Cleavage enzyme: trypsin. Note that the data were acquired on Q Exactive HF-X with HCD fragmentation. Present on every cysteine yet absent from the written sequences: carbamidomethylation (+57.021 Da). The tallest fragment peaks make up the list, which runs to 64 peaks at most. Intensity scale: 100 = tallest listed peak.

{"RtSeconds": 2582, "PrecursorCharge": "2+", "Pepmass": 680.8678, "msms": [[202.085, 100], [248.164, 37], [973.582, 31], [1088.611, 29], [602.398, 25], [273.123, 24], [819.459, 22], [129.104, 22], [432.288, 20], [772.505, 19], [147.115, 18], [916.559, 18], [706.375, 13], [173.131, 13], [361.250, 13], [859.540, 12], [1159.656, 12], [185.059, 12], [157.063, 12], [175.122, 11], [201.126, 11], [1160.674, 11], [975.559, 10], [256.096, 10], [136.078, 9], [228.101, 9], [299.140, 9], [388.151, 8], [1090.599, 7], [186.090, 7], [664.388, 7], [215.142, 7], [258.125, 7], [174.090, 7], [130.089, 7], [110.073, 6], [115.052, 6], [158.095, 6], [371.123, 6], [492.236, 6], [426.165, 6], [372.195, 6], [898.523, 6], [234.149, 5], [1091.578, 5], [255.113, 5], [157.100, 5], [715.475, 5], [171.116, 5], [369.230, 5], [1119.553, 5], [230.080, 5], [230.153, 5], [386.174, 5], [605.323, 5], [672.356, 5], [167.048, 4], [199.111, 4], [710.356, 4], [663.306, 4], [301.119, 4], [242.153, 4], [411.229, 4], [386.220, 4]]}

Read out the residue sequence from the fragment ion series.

Neutral mass 1359.721 Da (precursor m/z 680.8678, 2+).

y ladder, read from the C-terminal end, beginning with water plus a proton (19.018):
y1 147.115: +128.097 = K
y2 248.164: +101.049 = T
y3 361.250: +113.086 = L/I
y4 432.288: +71.038 = A
y6 602.398: +170.110 = possibly A + V, or G + L/I (order not shown)
y7 715.475: +113.077 = L/I
y8 772.505: +57.030 = G
y9 859.540: +87.035 = S
y10 916.559: +57.019 = G
y11 973.582: +57.023 = G
y12 1088.611: +115.029 = D
y13 1159.656: +71.045 = A
From the end of the y ladder to the whole peptide (MH+): 201.07 = possibly N + S (order not shown)

With a proton (1.007) as the starting point, the b ladder from the N-terminus reads:
b2 202.085: +201.078 = possibly N + S (order not shown)
b3 273.123: +71.038 = A
b4 388.151: +115.028 = D

Putting the steps together: [201.078]ADGGSGL[170.110]ALTK. This is not a full sequence. L stands for leucine or isoleucine, which have the same mass.

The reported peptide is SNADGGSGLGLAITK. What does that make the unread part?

- SN: calculated 201.075, observed 201.078
- GL: calculated 170.106, observed 170.110
Total: 1359.699 Da calculated, 1359.721 Da from the precursor.

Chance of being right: 99%
Interpreted peaks: 202.085 (b2); 248.164 (y2); 973.582 (y11); 1088.611 (y12); 602.398 (y6); 273.123 (b3); 129.104 (y1-H2O); 432.288 (y4); 772.505 (y8); 147.115 (y1); 916.559 (y10); 361.250 (y3); 859.540 (y9); 1159.656 (y13); 185.059 (b2-NH3); 256.096 (b3-NH3); 388.151 (b4); 186.090 (int(NA)); 215.142 (int(IT)); 174.090 (a2); 130.089 (y1-NH3); 115.052 (int(GG)); 158.095 (int(NA-CO)); 371.123 (b4-NH3); 255.113 (b3-H2O); 715.475 (y7); 171.116 (int(GL)); 230.080 (int(DGG)); 230.153 (y2-H2O); 672.356 (precursor-NH3^2); 301.119 (int(NAD)); 242.153 (int(GLA))